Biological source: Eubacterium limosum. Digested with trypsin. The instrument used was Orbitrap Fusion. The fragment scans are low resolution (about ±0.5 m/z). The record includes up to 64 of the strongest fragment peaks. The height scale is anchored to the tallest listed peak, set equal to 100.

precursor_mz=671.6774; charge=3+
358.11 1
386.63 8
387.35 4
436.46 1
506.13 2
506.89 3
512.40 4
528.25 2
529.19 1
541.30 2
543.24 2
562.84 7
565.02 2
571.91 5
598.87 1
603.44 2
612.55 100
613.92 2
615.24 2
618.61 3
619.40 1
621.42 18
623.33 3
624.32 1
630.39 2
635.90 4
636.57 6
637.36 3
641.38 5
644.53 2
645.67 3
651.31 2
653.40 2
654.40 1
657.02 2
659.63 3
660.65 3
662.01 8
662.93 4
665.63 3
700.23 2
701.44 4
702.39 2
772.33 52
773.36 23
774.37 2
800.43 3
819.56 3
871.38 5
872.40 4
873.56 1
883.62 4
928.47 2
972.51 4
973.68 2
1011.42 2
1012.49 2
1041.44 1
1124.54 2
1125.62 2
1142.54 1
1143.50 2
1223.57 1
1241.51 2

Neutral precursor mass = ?
The value is 2012.010 Da, the product of (m/z − 1.00728) and 3.

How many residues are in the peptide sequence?
A total of 19 residues.

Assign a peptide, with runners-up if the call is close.
  NDQGIIDATLTVPGDLENK - 99%

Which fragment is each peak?
- 512.40: b10-H2O^2+
- 562.84: b11-H2O^2+
- 571.91: b11^2+
- 612.55: b12-H2O^2+
- 621.42: b12^2+
- 623.33: b6-H2O
- 624.32: b6-H2O isotope
- 641.38: b6
- 772.33: y7
- 773.36: y7 isotope
- 871.38: y8
- 972.51: y9
- 973.68: y9 isotope
- 1124.54: b11-H2O
- 1125.62: b11-H2O isotope
- 1241.51: b12

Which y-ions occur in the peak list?
y7, y8 and y9.

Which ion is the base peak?
For m/z 612.55, the assignment is b12-H2O^2+: the first 12 residues (NDQGIIDATLTV), charge 2+ after loss of water.